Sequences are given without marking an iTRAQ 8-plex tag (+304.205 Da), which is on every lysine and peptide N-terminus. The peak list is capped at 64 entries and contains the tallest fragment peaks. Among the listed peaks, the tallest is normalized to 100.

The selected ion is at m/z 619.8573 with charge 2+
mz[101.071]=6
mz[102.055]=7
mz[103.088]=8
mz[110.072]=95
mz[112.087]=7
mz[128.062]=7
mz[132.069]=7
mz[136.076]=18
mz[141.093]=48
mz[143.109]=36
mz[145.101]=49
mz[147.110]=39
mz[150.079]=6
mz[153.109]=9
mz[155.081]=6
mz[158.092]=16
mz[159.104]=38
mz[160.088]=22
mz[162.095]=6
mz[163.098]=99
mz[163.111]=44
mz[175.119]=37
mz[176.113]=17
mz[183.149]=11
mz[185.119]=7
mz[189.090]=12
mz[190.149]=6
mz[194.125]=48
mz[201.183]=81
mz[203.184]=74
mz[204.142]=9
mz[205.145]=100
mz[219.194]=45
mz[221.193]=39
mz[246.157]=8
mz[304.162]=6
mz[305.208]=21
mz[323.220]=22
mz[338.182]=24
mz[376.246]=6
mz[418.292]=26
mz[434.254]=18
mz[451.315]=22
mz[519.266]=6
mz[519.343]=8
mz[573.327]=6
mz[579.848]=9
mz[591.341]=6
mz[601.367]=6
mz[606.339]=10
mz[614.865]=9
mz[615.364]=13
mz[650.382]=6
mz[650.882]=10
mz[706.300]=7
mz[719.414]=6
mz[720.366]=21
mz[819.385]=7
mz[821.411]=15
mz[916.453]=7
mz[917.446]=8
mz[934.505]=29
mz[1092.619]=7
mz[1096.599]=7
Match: LTPGVEYR (prob. 90%)
PTMs: only the fixed ones; Bond coverage: 4 of 7
Assigned peaks:
102.06 → imm(E)
112.09 → imm(R-NH3)
136.08 → imm(Y)
158.09 → y1-NH3
175.12 → y1
338.18 → y2
418.29 → b1
519.34 → b2
720.37 → y6
821.41 → y7

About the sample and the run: Conditions of this sample: organism: Mus musculus; strain: C57BL/6; material: circulating small extracellular vesicles from blood; extract: ultracentrifugation-purified small extracellular vesicles, tryptic peptides; diet: control diet and high fat diet samples mixed (iTRAQ). Proteins were digested with trypsin. Source instrument: Q Exactive.